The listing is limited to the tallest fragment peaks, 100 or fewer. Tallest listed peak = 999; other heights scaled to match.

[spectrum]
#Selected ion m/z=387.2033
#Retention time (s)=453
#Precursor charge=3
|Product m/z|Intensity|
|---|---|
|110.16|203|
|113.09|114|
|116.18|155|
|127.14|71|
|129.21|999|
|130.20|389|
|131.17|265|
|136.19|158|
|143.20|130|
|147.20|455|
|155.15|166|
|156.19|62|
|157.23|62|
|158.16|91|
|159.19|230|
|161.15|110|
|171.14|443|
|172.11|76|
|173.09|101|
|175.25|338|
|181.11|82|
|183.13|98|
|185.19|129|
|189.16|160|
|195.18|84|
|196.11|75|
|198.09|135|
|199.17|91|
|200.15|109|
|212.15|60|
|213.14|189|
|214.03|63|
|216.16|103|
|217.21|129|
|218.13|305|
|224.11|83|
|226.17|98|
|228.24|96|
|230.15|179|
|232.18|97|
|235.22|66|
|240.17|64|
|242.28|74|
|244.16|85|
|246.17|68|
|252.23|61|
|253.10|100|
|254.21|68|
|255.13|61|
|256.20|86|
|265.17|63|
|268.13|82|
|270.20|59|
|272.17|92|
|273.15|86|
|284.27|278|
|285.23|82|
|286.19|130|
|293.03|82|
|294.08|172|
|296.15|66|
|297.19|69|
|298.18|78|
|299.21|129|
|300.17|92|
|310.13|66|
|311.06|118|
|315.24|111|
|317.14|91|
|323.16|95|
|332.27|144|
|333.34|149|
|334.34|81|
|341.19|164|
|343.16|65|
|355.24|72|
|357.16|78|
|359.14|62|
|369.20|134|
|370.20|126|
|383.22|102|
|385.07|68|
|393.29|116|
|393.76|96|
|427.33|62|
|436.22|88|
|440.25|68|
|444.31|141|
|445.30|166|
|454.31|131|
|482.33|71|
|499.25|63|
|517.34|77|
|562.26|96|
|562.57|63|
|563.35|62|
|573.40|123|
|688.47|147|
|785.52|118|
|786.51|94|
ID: ASTDPDKLNAK
Certainty: 99%
Monoisotopic mass: 1158.5881 Da
Bonds covered: 8 of 10
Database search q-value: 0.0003
Measured neutral mass: 1158.588 Da
Ions assigned:
y1-H2O+: 129.21
y1+: 147.20
b2+: 159.19
y2+: 218.13
a3+: 232.18
y3-NH3+: 315.24
y3+: 332.27
b4-H2O+: 357.16
y7++: 393.29
y4-H2O+: 427.33
y4+: 445.30
y5+: 573.40
y6+: 688.47
y7+: 785.52

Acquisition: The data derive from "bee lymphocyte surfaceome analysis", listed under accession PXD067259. Sample source (organism): Apis mellifera. Recorded for this sample: material: hemocytes; extract: cell-surface tryptic shaving peptides. Proteolytic enzyme: trypsin. Instrument and fragmentation method: Orbitrap Exploris 240, HCD. The fragment scans are low resolution (about ±0.5 m/z).